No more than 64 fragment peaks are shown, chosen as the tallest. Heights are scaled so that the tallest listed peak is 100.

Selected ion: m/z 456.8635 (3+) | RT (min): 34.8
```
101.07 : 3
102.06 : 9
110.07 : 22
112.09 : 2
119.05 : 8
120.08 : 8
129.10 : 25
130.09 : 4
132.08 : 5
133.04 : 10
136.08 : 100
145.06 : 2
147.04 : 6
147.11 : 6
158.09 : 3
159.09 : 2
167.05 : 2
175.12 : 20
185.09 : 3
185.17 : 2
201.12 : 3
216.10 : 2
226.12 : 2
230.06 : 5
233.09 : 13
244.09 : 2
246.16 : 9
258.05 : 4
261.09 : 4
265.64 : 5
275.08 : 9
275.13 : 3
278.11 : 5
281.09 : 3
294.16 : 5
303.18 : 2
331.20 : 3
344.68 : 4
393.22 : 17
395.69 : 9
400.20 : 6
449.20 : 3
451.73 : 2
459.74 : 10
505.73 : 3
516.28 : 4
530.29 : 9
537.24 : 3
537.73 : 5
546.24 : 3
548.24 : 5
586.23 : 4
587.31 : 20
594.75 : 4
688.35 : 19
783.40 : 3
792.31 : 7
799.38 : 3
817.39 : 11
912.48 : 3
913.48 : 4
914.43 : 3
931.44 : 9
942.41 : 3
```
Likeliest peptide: YNC[Carbamidomethyl]NETGHFAR (secure)
PTMs: carbamidomethylation on C3
Monoisotopic mass: 1367.5677 Da
Mass error: +0.7 ppm
Explained intensity: 66%
Bonds covered: 9 of 10
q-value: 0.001
Protein: CCHC-type domain-containing protein (DPMN_179132, A0A9D4EBU8)
Specificity: one end was not made by the enzyme
Residues whose order the peaks leave open: Y1-N2
Labelled peaks: 102.06 -> imm. E, 110.07 -> imm. H, 112.09 -> imm. R-NH3, 120.08 -> imm. F, 133.04 -> imm. C(cam), 136.08 -> imm. Y, 158.09 -> y1-NH3, 175.12 -> y1, 216.10 -> int. NE-CO, 244.09 -> int. NE, 246.16 -> y2, 261.09 -> b2-NH3, 265.64 -> y4 2+, 275.08 -> int. NC[Carbamidomethyl], 278.11 -> b2, 294.16 -> y5 2+, 344.68 -> y6 2+, 393.22 -> y3, 400.20 -> y7-H2O 2+, 530.29 -> y4, 537.24 -> y9-H2O 2+, 537.73 -> y9-NH3 2+, 546.24 -> y9 2+, 587.31 -> y5, 594.75 -> y10-NH3 2+, 688.35 -> y6, 799.38 -> y7-H2O, 817.39 -> y7, 931.44 -> y8

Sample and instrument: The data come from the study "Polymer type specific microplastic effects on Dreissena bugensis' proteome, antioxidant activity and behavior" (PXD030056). Species of origin: Dreissena rostriformis bugensis. Sample conditions: material: digestive gland. Cleaved with trypsin. Measured on Q Exactive HF-X.